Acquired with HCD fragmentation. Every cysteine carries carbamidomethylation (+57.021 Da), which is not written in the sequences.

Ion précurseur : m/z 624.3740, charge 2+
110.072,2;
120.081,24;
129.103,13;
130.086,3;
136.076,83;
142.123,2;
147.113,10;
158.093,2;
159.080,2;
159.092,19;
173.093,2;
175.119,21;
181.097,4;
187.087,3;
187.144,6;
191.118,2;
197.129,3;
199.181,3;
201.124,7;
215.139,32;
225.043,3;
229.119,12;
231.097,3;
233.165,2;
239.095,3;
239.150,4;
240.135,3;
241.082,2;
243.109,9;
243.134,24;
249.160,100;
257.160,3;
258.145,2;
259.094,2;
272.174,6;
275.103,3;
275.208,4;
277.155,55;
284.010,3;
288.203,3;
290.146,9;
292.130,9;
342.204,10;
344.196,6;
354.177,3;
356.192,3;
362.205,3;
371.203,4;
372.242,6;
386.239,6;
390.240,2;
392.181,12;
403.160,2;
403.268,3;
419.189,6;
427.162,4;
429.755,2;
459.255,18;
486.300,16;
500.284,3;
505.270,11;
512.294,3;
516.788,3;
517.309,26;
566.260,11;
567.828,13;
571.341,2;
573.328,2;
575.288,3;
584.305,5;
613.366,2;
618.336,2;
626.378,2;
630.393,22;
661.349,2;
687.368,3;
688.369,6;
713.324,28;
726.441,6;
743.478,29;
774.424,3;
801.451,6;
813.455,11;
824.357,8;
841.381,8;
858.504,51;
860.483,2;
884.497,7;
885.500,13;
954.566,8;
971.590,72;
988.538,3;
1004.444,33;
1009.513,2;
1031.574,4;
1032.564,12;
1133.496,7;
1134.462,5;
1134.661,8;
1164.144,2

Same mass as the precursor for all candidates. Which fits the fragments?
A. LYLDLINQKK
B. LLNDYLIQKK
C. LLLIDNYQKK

A, peptide LYLDLINQKK. Tally of matched b and y ions: 16 for A, 5 for B and 5 for C.

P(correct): 0.99
Assignments: y1 147.113, y2 275.208, y3 403.268, y4 517.309, y5 630.393, y6 743.478, y6(2+) 372.242, y7 858.504, y7(2+) 429.755, y8 971.590, y8(2+) 486.300, y9 1134.661, y9(2+) 567.828, b2 277.155, b3 390.240, b4 505.270, y1-H2O 129.103, y1-NH3 130.086, y3-NH3 386.239, y4-NH3 500.284, y5-NH3 613.366, y8-NH3 954.566, a2 249.160, internal LD-CO 201.124, internal LD 229.119, internal NQ 243.109, internal QK 257.160, internal LDL 342.204, internal INQ 356.192, internal NQK 371.203, internal YLD 392.181, Imm-Y 136.076